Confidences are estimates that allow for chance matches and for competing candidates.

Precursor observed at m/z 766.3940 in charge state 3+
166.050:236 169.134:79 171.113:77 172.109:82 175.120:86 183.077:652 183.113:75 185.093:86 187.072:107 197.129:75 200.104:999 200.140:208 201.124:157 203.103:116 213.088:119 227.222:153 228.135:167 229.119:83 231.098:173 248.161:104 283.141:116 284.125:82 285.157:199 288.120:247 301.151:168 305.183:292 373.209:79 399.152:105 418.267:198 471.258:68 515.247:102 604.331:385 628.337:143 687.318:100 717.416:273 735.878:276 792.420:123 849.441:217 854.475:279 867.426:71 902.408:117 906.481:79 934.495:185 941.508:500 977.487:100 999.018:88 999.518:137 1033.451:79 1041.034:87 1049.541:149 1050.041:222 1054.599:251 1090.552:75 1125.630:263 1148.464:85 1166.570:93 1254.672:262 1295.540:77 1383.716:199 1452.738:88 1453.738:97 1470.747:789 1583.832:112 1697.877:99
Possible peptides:
1) AQTEGLNISEEALSHLGEIGTK (prob. 0.99)
PTMs: none
Theoretical neutral mass: 2296.1547 Da
Error: +2.4 ppm
Share of listed intensity explained: 82%
Precursor neutral mass: 2296.160 Da
Stretches of unproven order: A1-Q2, G5-L6, G17-E18, T21-K22
Ions assigned: internal GL (171.113) | a(2) (172.109) | b(2)-NH3 (183.077) | internal EG (187.072) | b(2) (200.104) | internal LN-CO (200.140) | y(4)-NH3++ (201.124) | internal TE-CO (203.103) | internal TE-H2O (213.088) | internal LN (228.135) | internal TE (231.098) | y(2) (248.161) | b(3)-H2O (283.141) | b(3)-NH3 (284.125) | internal GLN (285.157) | internal TEG (288.120) | b(3) (301.151) | y(3) (305.183) | y(4) (418.267) | y(9)++ (471.258) | y(6) (604.331) | y(7) (717.416) | y(14)++ (735.878) | y(15)++ (792.420) | y(16)++ (849.441) | y(8) (854.475) | b(17)-NH3++ (867.426) | y(18)++ (934.495) | y(9) (941.508) | y(19)++ (999.018) | y(19)++ iso1 (999.518) | y(20)-NH3++ (1041.034) | y(20)++ (1049.541) | y(20)++ iso1 (1050.041) | y(10) (1054.599) | y(11) (1125.630) | y(12) (1254.672) | y(13) (1383.716) | y(14)-H2O (1452.738) | y(14)-H2O iso1 (1453.738) | y(14) (1470.747) | y(15) (1583.832) | y(16) (1697.877)

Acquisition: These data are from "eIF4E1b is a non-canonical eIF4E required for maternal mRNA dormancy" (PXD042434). Sampled organism(s): Danio rerio. Peptides were generated by digestion with trypsin. Fragmentation was carried out by HCD.